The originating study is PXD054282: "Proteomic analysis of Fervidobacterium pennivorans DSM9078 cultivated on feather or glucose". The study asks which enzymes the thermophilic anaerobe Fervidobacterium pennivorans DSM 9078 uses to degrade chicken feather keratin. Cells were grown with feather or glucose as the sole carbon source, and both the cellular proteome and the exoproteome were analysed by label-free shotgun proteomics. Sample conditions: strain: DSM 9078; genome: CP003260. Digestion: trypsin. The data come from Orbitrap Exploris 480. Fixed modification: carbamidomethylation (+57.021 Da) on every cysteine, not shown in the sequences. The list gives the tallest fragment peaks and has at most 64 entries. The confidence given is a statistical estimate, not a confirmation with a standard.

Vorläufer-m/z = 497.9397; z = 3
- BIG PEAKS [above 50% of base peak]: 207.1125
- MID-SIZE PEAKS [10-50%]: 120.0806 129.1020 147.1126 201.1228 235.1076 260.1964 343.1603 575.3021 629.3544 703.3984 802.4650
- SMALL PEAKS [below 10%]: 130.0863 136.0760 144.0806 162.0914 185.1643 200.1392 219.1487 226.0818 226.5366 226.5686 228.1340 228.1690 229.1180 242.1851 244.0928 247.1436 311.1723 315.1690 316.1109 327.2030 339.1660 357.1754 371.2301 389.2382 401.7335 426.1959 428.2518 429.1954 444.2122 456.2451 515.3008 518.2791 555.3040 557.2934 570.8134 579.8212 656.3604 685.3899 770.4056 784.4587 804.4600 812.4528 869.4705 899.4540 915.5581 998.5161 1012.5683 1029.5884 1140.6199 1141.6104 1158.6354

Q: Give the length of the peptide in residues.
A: Number of residues: 13.

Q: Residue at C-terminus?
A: Lysine, symbol K.

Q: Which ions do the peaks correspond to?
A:
  207.1125 a2
  120.0806 imm. F
  802.4650 y7
  629.3544 y11++
  235.1076 b2
  703.3984 y6
  575.3021 y5
  129.1020 y1-H2O
  343.1603 int(VEN)
  147.1126 y1
  260.1964 y2
  201.1228 int(VE-CO)
  229.1180 int(VE)
  1029.5884 y9
  579.8212 y10++
  515.3008 y9++
  130.0863 y1-NH3
  244.0928 int(EN)
  200.1392 int(NI-CO)
  219.1487 int(FV-CO)
  915.5581 y8
  456.2451 int(VENI)
  570.8134 y10-H2O++
  557.2934 y5-H2O
  228.1340 int(NI)
  357.1754 int(ENI)
  1158.6354 y10
  1012.5683 y9-NH3
  226.0818 int(EN-H2O)
  339.1660 int(ENI-H2O)
  316.1109 int(GEE)
  1141.6104 y10-NH3
  247.1436 int(FV)
  242.1851 y2-H2O
  327.2030 int(NIV)
  228.1690 int(VK)
  371.2301 y3-H2O
  429.1954 int(GEEL)
  401.7335 y7++
  685.3899 y6-H2O
  518.2791 y4
  1140.6199 y10-H2O
  784.4587 y7-H2O
  389.2382 y3

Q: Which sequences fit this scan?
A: SFVENIVKGEELK
Match confidence: 99%
Other candidates: none

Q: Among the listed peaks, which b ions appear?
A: b2.

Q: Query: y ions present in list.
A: y1, y2, y3, y4, y5, y6, y7, y8, y9, y10 and y11.

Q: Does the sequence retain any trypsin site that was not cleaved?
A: Number missed: 1, directly after K8.